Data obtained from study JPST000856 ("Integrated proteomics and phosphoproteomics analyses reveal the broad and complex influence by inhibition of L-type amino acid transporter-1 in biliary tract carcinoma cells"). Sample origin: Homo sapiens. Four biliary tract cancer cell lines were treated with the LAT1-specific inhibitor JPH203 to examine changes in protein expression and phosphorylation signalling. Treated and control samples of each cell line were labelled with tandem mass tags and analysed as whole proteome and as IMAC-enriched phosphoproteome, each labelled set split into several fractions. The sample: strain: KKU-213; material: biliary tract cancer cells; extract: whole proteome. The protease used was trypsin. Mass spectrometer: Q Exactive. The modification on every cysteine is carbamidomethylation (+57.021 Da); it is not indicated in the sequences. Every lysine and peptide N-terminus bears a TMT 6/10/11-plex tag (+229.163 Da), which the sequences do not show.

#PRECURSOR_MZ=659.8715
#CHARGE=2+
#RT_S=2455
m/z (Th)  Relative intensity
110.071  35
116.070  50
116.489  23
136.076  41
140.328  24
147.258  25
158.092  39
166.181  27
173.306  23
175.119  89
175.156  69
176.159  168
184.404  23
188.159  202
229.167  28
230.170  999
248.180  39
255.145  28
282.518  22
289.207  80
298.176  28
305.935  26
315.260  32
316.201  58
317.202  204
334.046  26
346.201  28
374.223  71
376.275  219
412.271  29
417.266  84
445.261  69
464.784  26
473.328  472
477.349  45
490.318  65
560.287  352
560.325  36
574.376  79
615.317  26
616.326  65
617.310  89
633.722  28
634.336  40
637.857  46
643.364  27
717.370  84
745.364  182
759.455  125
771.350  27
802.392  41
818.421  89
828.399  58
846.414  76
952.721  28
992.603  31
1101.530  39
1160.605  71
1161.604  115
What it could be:
1. SGADGQTPK | firm
Mods: only the fixed ones
Formula: C50[13C]8H97N13[15N]2O19
Calculated mass: 1317.7294 Da
Intensity explained: 63%
Protein: Trans-Golgi network integral membrane protein 2 (TGOLN2, O43493)
Location: 182-190
Species: Homo sapiens
Precursor neutral mass: 1317.728 Da
Residues the ladder does not order: none
Fragment ions: intact tag at 230.170; a1 at 289.207; b1 at 317.202; b2 at 374.223; y1 at 376.275; a3 at 417.266; b3 at 445.261; y2 at 473.328; b4 at 560.287; y3 at 574.376; b5 at 617.310; a6 at 717.370; b6 at 745.364; y5 at 759.455; a7 at 818.421; b7-H2O at 828.399; b7 at 846.414